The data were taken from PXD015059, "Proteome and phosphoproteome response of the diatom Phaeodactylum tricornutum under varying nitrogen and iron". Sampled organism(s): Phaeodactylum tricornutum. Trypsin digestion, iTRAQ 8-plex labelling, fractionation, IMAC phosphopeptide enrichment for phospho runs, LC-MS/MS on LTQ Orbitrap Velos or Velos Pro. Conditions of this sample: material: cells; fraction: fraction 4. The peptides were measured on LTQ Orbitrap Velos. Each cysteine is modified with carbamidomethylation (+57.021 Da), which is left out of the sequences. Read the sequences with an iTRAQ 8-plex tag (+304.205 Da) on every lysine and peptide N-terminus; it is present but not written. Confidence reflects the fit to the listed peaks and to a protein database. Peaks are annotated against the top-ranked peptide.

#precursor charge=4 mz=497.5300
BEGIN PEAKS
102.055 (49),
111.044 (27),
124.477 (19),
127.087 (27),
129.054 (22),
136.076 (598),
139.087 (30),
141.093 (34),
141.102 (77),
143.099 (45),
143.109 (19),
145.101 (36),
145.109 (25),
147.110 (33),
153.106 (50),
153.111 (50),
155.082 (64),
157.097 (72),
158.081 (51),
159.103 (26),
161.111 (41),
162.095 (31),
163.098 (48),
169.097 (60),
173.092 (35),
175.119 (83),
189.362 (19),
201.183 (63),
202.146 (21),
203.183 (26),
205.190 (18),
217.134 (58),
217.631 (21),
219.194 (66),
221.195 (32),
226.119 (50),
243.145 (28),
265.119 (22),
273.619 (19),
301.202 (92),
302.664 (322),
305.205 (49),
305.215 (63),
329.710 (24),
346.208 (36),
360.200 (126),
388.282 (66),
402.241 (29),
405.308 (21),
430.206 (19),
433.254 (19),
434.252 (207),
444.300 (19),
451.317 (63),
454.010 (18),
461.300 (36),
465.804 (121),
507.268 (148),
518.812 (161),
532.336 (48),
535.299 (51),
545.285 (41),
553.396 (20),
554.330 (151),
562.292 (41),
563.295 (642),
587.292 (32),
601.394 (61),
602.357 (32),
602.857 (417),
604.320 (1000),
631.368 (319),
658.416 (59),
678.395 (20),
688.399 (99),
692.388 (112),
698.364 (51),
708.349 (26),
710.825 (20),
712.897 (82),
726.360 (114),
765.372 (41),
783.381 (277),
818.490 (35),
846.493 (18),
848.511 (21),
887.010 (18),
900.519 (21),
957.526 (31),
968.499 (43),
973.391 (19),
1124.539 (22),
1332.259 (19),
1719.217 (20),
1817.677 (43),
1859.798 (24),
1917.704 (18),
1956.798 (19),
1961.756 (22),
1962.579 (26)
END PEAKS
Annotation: 175.119 = y1+ +R, 360.200 = y4+ +GGA, 507.268 = y5+ +F, 604.320 = y6+ +P, 302.664 = y6++, 518.812 = y7++ +K, 346.208 = y7+++, 554.330 = y8++ +A, 602.857 = y9++ +P, 402.241 = y9+++, 631.368 = y10++ +G, 712.897 = y11++ +Y, 434.252 = b1+ +E, 563.295 = b2+ +E, 726.360 = b3+ +Y, 783.381 = b4+ +G, 692.388 = b7++ +PAK, 587.292 = y6-NH3+, 545.285 = b2-H2O+, 708.349 = b3-H2O+, 765.372 = b4-H2O+, 535.299 = a2+, 698.364 = a3+, 127.087 = GP-CO internal, 141.102 = PA-CO internal, 155.082 = GP internal, 169.097 = PA internal, 226.119 = GPA internal, 430.206 = PFGGA internal, 601.394 = PAK internal, 658.416 = GPAK internal, 102.055 = imm. E, 136.076 = imm. Y, 305.215 = tag ion
Rank 1: EEYGPAKPFGGAR, firm
Modifications: only the fixed ones
Molecular formula: C76[13C]14H139N23[15N]2O25
Calculated monoisotopic mass: 1986.0784 Da
Precursor error: +6.3 ppm
Matched intensity: 71%
Backbone bonds with an ion: 10 of 12